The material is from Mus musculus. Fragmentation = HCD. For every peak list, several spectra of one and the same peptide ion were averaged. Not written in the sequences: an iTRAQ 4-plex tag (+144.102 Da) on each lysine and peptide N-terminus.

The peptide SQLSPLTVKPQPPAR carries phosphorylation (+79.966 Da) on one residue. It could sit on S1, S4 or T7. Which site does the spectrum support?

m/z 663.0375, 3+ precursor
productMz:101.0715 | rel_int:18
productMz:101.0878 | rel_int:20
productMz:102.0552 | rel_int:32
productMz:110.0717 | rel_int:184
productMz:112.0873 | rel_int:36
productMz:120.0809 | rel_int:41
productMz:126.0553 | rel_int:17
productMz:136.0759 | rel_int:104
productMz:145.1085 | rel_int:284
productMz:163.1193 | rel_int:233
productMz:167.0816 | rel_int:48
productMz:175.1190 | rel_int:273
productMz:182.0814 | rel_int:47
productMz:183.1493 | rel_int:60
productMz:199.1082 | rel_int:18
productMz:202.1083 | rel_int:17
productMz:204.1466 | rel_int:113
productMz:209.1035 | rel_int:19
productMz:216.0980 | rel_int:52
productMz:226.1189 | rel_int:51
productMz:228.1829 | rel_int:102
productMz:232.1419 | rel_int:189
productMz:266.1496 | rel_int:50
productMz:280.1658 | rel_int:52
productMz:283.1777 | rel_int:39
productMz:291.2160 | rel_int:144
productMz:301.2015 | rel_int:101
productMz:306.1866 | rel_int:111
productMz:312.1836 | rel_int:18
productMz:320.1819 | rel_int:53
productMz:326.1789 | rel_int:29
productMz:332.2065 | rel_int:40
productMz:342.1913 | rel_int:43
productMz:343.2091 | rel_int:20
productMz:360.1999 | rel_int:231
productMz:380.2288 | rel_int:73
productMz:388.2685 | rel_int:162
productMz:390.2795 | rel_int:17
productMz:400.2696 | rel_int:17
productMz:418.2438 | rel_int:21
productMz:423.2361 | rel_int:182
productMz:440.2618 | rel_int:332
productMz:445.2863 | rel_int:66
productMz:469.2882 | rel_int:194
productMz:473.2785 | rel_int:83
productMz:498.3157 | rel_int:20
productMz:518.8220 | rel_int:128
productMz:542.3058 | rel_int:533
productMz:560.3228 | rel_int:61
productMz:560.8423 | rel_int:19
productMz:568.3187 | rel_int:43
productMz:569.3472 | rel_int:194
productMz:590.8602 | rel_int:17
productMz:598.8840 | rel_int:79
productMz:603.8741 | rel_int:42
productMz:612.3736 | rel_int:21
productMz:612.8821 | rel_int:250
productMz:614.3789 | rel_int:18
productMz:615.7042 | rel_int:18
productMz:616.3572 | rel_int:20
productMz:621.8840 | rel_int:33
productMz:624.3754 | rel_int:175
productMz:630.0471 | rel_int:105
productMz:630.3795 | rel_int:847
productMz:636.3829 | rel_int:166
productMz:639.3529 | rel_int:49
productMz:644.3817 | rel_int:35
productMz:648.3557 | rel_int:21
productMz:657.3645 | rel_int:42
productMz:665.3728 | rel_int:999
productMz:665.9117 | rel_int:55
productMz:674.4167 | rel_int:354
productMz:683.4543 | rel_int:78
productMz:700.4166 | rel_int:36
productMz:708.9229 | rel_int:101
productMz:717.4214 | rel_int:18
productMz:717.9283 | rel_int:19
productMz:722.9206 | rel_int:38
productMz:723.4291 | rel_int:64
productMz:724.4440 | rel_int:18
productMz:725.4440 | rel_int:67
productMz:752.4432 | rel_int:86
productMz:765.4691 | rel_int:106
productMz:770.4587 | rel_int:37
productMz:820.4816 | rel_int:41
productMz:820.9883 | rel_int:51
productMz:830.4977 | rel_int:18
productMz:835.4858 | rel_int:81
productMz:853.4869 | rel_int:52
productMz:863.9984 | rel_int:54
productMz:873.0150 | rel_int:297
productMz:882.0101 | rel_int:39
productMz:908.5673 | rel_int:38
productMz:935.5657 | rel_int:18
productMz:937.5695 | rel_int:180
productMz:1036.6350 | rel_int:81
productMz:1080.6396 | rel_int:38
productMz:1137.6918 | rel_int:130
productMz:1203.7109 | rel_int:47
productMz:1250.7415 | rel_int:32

Agreement with b1 at 232.1419 and b2 at 360.1999 is found for S4 but not for S1. What is seen for y9(2+) at 569.3472, y11(2+) at 674.4167 and y9 at 1137.6918 fits S4 and does not fit T7. The peptide is SQLS[Phospho]PLTVKPQPPAR, with the modification on S4.

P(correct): 99%
Annotated peaks:
ion	m/z
y1	175.1190
y3	343.2091
y4	440.2618
y5	568.3187
y6	665.3728
y7	937.5695
y7(2+)	469.2882
y8	1036.6350
y8(2+)	518.8220
y9	1137.6918
y9(2+)	569.3472
y11(2+)	674.4167
b1	232.1419
b2	360.1999
y3-NH3	326.1789
y4-NH3	423.2361
y12-H3PO4(2+)	708.9229
y13-H3PO4(2+)	765.4691
b2-H2O	342.1913
b4-H3PO4	542.3058
b5-H3PO4	639.3529
b6-H3PO4	752.4432
b7-H3PO4	853.4869
b9-H3PO4(2+)	612.8821
b11-H3PO4(2+)	725.4440
a1	204.1466
a2	332.2065
a3	445.2863
p-H3PO4(3+)	630.3795
p-NH3(3+)	657.3645
internal PQ	226.1189
internal PPA	266.1496
internal KPQ	498.3157
internal PLTVK	683.4543
Imm-Q	101.0715
Imm-R-NH3	112.0873
intact tag	145.1085